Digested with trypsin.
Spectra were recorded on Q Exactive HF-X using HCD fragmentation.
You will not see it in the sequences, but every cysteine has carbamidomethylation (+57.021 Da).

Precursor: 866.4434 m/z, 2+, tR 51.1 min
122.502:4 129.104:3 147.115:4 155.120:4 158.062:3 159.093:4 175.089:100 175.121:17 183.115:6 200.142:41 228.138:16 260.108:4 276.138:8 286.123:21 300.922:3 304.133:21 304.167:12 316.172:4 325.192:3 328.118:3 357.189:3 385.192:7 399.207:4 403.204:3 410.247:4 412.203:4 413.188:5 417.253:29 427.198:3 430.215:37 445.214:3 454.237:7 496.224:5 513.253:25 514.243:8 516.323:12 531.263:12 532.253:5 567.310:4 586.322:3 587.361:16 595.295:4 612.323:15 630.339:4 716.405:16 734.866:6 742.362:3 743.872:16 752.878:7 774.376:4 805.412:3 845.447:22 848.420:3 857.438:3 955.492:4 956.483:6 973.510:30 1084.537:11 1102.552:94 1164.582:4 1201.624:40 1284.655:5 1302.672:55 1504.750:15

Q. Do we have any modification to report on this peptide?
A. Yep: oxidation on W3.

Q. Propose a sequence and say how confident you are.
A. NLW(ox)TVEQEEAVIER [90%]

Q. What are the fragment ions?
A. 159.093 (imm W), 175.121 (y1), 200.142 (a2), 228.138 (b2), 276.138 (int(W(ox)T-CO)), 286.123 (int(W(ox)T-H2O)), 304.133 (int(W(ox)T)), 304.167 (y2), 316.172 (int(LW(ox))), 385.192 (int(W(ox)TV-H2O)), 403.204 (int(W(ox)TV)), 412.203 (b3-H2O), 413.188 (b3-NH3), 417.253 (y3), 430.215 (b3), 513.253 (b4-H2O), 516.323 (y4), 531.263 (b4), 587.361 (y5), 612.323 (b5-H2O), 630.339 (b5), 716.405 (y6), 743.872 (y12-H2O^2+), 752.878 (y12^2+), 845.447 (y7), 857.438 (precursor-H2O^2+), 955.492 (y8-H2O), 956.483 (y8-NH3), 973.510 (y8), 1084.537 (y9-H2O), 1102.552 (y9), 1201.624 (y10), 1284.655 (y11-H2O), 1302.672 (y11), 1504.750 (y12)

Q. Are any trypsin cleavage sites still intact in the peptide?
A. None were missed.